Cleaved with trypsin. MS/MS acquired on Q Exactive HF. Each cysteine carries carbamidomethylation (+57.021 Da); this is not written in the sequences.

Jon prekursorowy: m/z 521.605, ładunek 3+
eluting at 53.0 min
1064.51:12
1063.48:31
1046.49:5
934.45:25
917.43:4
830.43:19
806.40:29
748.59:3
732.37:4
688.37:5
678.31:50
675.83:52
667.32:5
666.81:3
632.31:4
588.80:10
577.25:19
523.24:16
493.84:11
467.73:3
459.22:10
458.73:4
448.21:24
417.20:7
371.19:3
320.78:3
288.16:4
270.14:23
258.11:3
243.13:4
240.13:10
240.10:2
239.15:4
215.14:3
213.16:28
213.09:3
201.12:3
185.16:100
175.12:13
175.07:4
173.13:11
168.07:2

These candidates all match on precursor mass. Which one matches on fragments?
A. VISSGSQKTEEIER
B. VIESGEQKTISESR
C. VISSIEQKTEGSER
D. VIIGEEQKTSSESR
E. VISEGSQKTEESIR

Selected: C, VISSIEQKTEGSER. The b and y ion matches total 6 for A, 4 for B, 13 for C, 4 for D and 5 for E.

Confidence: 0.99
Peak assignments:
ion	m/z
a2	185.16
y12++	675.83
y6	678.31
y9	1063.48
y7	806.40
b2	213.16
y8	934.45
y4	448.21
int(ISS-H2O)	270.14
y5	577.25
y9-H2O++	523.24
y1	175.12
int(IS-CO)	173.13
y10++	588.80
y8-NH3++	459.22
int(SSIE)	417.20
y12-NH3++	667.32
y8-H2O++	458.73
int(SS)	175.07
y11++	632.31
int(ISS)	288.16
int(IE)	243.13
y13++	732.37
y8-NH3	917.43
y8++	467.73
y12-H2O++	666.81
int(IEQ)	371.19
int(EQ)	258.11
int(IE-CO)	215.14
int(IS)	201.12
int(EQ-H2O)	240.10